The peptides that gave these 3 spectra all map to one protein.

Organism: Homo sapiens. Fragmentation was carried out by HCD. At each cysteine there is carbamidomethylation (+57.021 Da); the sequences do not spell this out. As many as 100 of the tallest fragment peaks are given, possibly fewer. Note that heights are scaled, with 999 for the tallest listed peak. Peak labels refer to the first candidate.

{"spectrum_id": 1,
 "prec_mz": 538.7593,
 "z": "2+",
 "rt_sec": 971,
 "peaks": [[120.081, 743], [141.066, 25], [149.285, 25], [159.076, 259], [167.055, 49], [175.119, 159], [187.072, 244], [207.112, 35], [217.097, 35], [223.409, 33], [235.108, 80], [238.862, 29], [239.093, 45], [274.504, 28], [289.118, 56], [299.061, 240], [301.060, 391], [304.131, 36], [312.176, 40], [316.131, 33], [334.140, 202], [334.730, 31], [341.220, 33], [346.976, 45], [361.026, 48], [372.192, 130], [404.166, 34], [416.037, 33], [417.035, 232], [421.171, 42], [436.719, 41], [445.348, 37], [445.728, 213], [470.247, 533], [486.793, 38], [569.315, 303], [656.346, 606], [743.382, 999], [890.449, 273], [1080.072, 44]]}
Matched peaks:
m/z 120.081: imm(F)
m/z 159.076: a2
m/z 175.119: y1
m/z 187.072: b2
m/z 207.112: internal FS-CO
m/z 217.097: internal FS-H2O
m/z 235.108: internal FS
m/z 312.176: y2
m/z 316.131: b3-H2O
m/z 334.140: b3
m/z 372.192: y7++
m/z 421.171: b4
m/z 436.719: y8-H2O++
m/z 445.728: y8++
m/z 470.247: y4
m/z 569.315: y5
m/z 656.346: y6
m/z 743.382: y7
m/z 890.449: y8
Best candidate: DAFSSVGTHR (secure, 99%)

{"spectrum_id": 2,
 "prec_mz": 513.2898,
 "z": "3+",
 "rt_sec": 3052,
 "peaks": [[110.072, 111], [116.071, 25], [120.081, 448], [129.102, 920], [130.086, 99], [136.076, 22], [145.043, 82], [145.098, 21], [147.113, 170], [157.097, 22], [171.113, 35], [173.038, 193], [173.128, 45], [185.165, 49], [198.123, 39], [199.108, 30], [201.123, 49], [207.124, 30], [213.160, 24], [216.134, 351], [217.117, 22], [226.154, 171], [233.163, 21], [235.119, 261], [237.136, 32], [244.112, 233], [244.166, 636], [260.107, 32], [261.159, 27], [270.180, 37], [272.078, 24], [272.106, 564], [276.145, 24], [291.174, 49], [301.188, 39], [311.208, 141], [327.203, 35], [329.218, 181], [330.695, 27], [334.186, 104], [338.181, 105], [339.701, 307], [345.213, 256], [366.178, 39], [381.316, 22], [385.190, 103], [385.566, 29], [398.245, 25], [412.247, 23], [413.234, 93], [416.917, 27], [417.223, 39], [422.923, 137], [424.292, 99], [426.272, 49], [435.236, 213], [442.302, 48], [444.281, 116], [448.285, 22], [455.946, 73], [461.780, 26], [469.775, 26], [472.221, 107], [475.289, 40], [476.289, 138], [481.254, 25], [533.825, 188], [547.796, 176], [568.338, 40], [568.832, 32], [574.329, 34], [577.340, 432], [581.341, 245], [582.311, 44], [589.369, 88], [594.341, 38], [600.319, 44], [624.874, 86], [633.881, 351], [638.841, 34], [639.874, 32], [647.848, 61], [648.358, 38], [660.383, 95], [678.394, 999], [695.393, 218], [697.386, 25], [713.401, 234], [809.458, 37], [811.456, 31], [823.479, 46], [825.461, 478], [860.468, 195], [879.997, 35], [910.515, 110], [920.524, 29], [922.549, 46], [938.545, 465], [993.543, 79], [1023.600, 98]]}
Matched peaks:
m/z 110.072: imm(H)
m/z 120.081: imm(F)
m/z 129.102: y1-H2O
m/z 130.086: y1-NH3
m/z 147.113: y1
m/z 171.113: internal TP-CO
m/z 173.128: internal VT-CO
m/z 199.108: internal TP
m/z 201.123: internal VT
m/z 207.124: internal PH-CO
m/z 226.154: y2-H2O
m/z 233.163: internal LF-CO
m/z 235.119: internal PH
m/z 237.136: internal HV
m/z 244.166: y2
m/z 261.159: internal LF
m/z 291.174: y5++
m/z 327.203: y3-H2O
m/z 330.695: y6-H2O++
m/z 334.186: internal PHV
m/z 338.181: internal HVT
m/z 339.701: y6++
m/z 345.213: y3
m/z 413.234: y7++
m/z 426.272: y4-H2O
m/z 435.236: internal PHVT
m/z 444.281: y4
m/z 469.775: y8++
m/z 472.221: b4
m/z 481.254: internal FPHV
m/z 533.825: y9++
m/z 547.796: b9++
m/z 581.341: y5
m/z 638.841: b11-H2O++
m/z 647.848: b11++
m/z 660.383: y6-H2O
m/z 678.394: y6
m/z 713.401: b6
m/z 825.461: y7
m/z 860.468: b7
m/z 938.545: y8
Best candidate: [Carbamyl]-GNKEKLFPHVTPK (secure, 99%)

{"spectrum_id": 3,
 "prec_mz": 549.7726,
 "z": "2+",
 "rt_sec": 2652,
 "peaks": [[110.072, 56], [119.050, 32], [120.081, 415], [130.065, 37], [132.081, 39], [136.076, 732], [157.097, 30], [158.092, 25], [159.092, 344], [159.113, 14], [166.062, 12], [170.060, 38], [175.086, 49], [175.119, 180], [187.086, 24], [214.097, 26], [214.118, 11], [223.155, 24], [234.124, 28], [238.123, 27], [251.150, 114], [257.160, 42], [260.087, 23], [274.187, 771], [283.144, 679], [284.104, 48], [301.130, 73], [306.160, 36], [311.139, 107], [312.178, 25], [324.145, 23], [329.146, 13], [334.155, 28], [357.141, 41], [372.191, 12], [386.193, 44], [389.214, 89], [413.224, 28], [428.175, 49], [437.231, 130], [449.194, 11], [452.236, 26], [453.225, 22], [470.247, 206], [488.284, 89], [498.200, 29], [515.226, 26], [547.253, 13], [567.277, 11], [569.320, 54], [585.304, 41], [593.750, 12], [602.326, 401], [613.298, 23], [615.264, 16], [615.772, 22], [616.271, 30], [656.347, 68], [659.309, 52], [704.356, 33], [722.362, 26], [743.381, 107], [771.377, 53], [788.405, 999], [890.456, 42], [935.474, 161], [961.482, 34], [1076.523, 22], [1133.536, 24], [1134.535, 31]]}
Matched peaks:
m/z 120.081: imm(F)
m/z 136.076: imm(Y)
m/z 158.092: y1-NH3
m/z 159.092: imm(W)
m/z 175.119: y1
m/z 214.118: internal NV
m/z 257.160: y2-NH3
m/z 274.187: y2
m/z 283.144: a2
m/z 301.130: internal WN
m/z 306.160: internal FW-CO
m/z 311.139: b2
m/z 329.146: internal NVD
m/z 334.155: internal FW
m/z 372.191: y3-NH3
m/z 386.193: y6-NH3++
m/z 389.214: y3
m/z 488.284: y4
m/z 515.226: internal WNVD
m/z 585.304: y5-NH3
m/z 602.326: y5
m/z 771.377: y6-NH3
m/z 788.405: y6
m/z 935.474: y7
Best candidate: YFWNVDVR (secure, 99%)

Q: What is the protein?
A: Ceramide transfer protein (CERT1, Q9Y5P4).

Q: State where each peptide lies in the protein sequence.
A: GNKEKLFPHVTPK (222-234), DAFSSVGTHR (357-366), YFWNVDVR (461-468).

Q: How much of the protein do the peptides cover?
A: Of the 624 residues in the protein, the peptides cover 31, or 5%.